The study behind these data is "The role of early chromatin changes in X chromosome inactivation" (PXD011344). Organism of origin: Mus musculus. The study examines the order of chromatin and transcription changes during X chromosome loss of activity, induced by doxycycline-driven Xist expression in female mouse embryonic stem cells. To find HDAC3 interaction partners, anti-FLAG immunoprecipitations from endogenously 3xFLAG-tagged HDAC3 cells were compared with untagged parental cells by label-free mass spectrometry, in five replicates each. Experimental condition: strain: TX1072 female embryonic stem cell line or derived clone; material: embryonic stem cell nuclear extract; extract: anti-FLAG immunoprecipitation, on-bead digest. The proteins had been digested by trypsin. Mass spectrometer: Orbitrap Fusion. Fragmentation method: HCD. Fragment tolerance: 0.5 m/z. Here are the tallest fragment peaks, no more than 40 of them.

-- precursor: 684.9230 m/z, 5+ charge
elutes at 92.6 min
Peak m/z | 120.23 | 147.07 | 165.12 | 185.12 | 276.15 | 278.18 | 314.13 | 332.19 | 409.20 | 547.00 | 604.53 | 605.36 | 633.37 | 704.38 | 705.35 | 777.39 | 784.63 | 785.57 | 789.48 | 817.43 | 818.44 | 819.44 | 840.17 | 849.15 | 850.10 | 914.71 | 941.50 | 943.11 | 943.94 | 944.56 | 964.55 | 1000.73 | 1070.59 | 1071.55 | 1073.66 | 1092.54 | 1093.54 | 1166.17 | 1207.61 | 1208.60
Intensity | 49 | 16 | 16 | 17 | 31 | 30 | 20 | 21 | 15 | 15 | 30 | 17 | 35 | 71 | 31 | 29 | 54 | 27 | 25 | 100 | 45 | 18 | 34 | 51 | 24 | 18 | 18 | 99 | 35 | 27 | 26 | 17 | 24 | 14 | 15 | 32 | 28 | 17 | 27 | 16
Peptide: FRCPEALFQPSFLGMESCGIHETTFNSIMK (high, 99%)
Modifications: none
Theoretical neutral mass: 3419.5811 Da
Error: -0.7 ppm
Bonds covered: 13 of 29
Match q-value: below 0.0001
Order not shown by the fragments: F1-E5, P10-L13, E16-I20, T23-I28
Ions assigned: 120.23 imm(F), 147.07 y1, 276.15 a2, 278.18 y2, 409.20 b7 2+, 547.00 b9 2+, 633.37 b5, 704.38 b6, 705.35 b6 isotope, 777.39 y21 3+, 784.63 b21 3+ or y14 2+, 789.48 a7, 817.43 b7, 818.44 b7 isotope, 849.15 y15 2+, 914.71 y16 2+, 941.50 y8, 943.11 y17 2+, 964.55 b8, 1070.59 y9, 1071.55 y9 isotope, 1092.54 b9, 1093.54 b9 isotope, 1207.61 y10, 1208.60 y10 isotope